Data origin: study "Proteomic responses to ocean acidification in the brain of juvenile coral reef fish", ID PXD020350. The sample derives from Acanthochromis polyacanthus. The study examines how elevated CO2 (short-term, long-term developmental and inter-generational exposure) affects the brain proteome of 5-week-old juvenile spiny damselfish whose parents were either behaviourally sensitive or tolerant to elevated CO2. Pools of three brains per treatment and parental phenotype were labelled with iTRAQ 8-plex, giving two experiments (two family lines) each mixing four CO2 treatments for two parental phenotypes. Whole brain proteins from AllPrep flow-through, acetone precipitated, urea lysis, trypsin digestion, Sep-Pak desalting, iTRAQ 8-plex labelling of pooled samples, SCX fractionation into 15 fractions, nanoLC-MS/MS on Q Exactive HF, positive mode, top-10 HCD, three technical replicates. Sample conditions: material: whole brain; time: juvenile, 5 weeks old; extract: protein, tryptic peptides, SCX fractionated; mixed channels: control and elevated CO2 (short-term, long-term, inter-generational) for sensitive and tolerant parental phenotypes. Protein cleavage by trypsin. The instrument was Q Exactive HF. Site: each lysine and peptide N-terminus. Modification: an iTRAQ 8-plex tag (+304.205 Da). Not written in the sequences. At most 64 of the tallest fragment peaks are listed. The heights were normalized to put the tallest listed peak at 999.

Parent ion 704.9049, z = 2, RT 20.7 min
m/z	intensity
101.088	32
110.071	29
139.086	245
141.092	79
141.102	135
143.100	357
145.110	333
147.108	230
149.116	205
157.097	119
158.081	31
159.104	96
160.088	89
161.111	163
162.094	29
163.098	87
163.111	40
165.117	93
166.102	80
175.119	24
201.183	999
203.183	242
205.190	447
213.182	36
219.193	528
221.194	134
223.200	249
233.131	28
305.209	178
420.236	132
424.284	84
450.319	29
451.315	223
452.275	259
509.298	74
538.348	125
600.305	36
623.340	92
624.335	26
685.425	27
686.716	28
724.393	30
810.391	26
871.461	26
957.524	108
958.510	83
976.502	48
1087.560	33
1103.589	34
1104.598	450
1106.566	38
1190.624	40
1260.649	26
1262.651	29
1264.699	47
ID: FGNTFSK
Confidence: high, 99%
Modifications: only the fixed ones
Error: -1.4 ppm
Share of listed intensity explained: 17%
Bonds covered: 6 of 6
Protein: Purine rich element binding protein A (A0A3Q1FHH4)
Residues: 306-312
Species: Acanthochromis polyacanthus
Order not fixed by the main ion series: none
Annotation:
452.275: b1
451.315: y1
305.209: whole tag
538.348: y2
957.524: y6
623.340: b3
424.284: a1
958.510: b6
509.298: b2
724.393: b4
685.425: y3
871.461: b5